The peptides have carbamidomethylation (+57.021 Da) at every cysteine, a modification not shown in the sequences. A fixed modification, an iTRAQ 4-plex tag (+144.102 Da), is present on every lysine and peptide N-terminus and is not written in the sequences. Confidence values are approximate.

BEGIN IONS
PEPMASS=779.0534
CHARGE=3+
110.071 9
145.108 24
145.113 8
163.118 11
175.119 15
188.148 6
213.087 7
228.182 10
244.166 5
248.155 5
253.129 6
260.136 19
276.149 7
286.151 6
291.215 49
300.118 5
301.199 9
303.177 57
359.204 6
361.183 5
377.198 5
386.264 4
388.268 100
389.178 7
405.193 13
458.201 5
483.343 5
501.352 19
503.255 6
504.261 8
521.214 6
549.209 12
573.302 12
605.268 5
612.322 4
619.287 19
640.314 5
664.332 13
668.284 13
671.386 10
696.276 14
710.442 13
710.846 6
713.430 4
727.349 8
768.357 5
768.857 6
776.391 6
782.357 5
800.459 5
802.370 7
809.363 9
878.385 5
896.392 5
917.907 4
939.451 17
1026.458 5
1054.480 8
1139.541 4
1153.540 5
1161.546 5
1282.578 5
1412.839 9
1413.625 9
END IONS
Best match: N[Deamidated]ECFLSHKDDSPDLPK, 99%
Modified residues: deamidation on N1; Formula: C93[13C]9H159N24[15N]3O33S; Theoretical neutral mass: 2334.1527 Da; Precursor error: -6.1 ppm; Intensity explained: 51%; Bond coverage: 12 of 15; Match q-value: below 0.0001; Protein: Albumin (ALB, P02769); Position in protein: 123-138; Taxon: Bos taurus; Residues the ladder does not order: H7-D9, P12-D13
Peak assignments: 110.071: imm. H, 145.108: intact tag, 213.087: internal PD, 260.136: b1, 291.215: y1, 300.118: internal DSP, 361.183: a2, 388.268: y2, 389.178: b2, 483.343: y3-H2O, 501.352: y3, 503.255: internal KDD, 521.214: a3, 549.209: b3, 612.322: internal SHKD, 640.314: internal HKDD, 668.284: a4, 696.276: b4, 710.846: b9++, 713.430: y5, 768.357: b10++, 768.857: b10++ 13C, 800.459: y6, 809.363: b5, 878.385: b6-H2O, 896.392: b6, 917.907: b13++

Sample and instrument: Sample origin: Mus musculus. The sample: material: sperm; itraq mix: Cmtm4 knockout and wild type. Proteins were proteolysed with trypsin. MS instrument: Q Exactive.